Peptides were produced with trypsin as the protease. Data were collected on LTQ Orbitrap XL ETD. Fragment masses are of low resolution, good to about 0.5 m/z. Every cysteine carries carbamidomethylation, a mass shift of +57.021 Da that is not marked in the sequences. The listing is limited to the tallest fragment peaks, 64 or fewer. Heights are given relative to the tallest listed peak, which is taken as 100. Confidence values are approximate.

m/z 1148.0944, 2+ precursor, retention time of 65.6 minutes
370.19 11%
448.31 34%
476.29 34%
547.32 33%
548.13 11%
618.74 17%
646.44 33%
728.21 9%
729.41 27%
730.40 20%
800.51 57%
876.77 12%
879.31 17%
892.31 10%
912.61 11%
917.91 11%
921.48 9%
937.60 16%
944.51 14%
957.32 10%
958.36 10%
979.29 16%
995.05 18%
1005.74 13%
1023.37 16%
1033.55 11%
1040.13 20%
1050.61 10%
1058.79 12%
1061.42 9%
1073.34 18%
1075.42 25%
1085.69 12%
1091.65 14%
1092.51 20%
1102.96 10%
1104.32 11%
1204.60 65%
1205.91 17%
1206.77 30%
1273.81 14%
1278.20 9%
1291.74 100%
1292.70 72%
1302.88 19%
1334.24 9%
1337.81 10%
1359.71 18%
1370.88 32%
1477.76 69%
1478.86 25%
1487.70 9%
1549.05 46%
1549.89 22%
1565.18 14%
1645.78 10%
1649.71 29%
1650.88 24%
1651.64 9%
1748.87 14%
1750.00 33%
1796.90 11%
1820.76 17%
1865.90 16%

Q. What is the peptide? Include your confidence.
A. [-17.0265]-QHNIAVTAWSPLGSGYEAGILK
Match confidence: 98%
Other contenders: nothing close

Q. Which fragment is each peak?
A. 937.60 [y9], 1204.60 [y12], 1291.74 [y13], 1477.76 [y14], 1549.05 [y15], 1649.71 [y16], 1748.87 [y17], 476.29 [b4], 547.32 [b5], 646.44 [b6], 1091.65 [b10], 1865.90 [b18], 729.41 [b7-H2O], 800.51 [b8-H2O], 448.31 [a4], 1273.81 [y13-H2O or a12], 548.13 [b5 isotope], 1292.70 [y13 isotope], 1478.86 [y14 isotope], 1549.89 [y15 isotope], 1650.88 [y16 isotope]

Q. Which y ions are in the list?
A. y9, y12, y13, y14, y15, y16 and y17.

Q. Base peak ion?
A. m/z 1291.74 represents y13, namely the last 13 residues (SPLGSGYEAGILK), charge 1+.

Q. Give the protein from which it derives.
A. 9,11-endoperoxide prostaglandin H2 reductase (TCDM_00490, V5BBS9), residues 180 to 201.